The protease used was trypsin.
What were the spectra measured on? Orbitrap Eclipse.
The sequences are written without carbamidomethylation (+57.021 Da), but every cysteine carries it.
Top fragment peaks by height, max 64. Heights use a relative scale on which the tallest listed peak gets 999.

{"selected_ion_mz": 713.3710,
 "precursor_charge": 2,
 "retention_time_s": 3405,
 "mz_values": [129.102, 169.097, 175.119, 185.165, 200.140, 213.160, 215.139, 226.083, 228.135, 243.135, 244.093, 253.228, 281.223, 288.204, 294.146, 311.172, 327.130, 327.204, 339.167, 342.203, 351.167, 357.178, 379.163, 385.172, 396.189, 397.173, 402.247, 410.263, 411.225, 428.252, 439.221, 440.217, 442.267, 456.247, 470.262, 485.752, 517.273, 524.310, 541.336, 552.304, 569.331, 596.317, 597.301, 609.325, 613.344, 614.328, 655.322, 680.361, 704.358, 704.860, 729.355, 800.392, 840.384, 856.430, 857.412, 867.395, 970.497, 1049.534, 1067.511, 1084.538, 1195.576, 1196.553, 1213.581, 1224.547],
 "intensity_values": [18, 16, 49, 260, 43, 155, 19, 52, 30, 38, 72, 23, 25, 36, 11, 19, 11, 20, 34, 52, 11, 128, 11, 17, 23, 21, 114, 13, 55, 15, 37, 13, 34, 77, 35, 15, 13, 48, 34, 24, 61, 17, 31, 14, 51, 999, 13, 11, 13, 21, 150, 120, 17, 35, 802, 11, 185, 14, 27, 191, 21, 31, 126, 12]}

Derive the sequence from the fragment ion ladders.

The precursor ion (m/z 713.3710, charge 2+) has a neutral mass of 1424.727 Da.

Reading the y ions from the C-terminus, with water plus a proton (19.018) as the start:
y1 175.119: +156.101 = R
y2 288.204: +113.085 = L/I
y3 402.247: +114.043 = N
y4 517.273: +115.026 = perhaps D
y5 614.328: +97.055 = P
y6 729.355: +115.027 = D
y7 800.392: +71.037 = A
y8 857.412: +57.020 = G
y9 970.497: +113.085 = L/I
y10 1084.538: +114.041 = N
y11 1213.581: +129.043 = E
Gap between the last y ion and the whole peptide (MH+): 212.15 = a gap consistent with L/I + V

Reading the b ions from the N-terminus, with a proton (1.007) as the start:
b2 213.160: +212.153 = a gap consistent with L/I + V
b3 342.203: +129.043 = E
b4 456.247: +114.044 = N
b5 569.331: +113.084 = L/I

Result: {212.153}ENLGADP{115.026}NLR, incomplete where a mass is shown. Any L could be I.

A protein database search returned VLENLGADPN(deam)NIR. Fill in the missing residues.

Gap 212.153 -> VL (212.152)
Gap 115.026 -> N(deam) (115.027)
The whole peptide comes to 1424.726 Da, against 1424.727 measured.

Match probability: 95%
Ions assigned: 175.119 [y1], 185.165 [a2], 200.140 [internal NL-CO], 213.160 [b2], 215.139 [internal LE-CO], 226.083 [internal EN-H2O], 228.135 [internal NL], 243.135 [internal LE], 244.093 [internal EN], 288.204 [y2], 327.130 [internal PN(deam)N], 339.167 [internal LEN-H2O], 342.203 [b3], 357.178 [internal LEN], 402.247 [y3], 428.252 [a4], 439.221 [b4-NH3], 440.217 [internal PN(deam)NI], 456.247 [b4], 470.262 [internal LENL], 485.752 [y9++], 517.273 [y4], 541.336 [a5], 552.304 [b5-NH3], 569.331 [b5], 597.301 [y5-NH3], 609.325 [b6-NH3], 614.328 [y5], 655.322 [y12-NH3++], 680.361 [b7-NH3], 704.860 [precursor-NH3++], 729.355 [y6], 800.392 [y7], 840.384 [y8-NH3], 857.412 [y8], 970.497 [y9], 1067.511 [y10-NH3], 1084.538 [y10], 1195.576 [y11-H2O], 1196.553 [y11-NH3], 1213.581 [y11]